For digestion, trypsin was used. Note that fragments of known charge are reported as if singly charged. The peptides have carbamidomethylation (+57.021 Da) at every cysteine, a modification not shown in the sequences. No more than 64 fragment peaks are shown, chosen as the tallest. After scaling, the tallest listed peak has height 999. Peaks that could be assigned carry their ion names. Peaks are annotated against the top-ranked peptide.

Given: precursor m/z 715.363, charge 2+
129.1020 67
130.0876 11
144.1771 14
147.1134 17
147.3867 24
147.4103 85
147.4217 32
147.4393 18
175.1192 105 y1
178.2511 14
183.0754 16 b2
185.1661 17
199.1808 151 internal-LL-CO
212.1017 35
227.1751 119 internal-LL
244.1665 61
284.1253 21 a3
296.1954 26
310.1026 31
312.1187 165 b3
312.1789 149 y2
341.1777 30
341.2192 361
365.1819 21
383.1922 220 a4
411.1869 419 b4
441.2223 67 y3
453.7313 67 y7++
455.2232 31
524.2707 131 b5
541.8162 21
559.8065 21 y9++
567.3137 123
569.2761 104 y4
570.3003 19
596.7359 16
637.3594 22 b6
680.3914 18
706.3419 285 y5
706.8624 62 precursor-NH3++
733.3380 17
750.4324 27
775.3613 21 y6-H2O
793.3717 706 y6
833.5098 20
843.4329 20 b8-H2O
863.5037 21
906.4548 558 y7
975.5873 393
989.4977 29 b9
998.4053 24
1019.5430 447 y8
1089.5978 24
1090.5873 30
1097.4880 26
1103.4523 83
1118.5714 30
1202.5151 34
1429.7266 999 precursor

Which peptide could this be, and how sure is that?
[-17.0265]-QAEVLLSHQEHR
Chance of being right: 0.99

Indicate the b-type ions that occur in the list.
b2, b3, b4, b5, b6 and b9.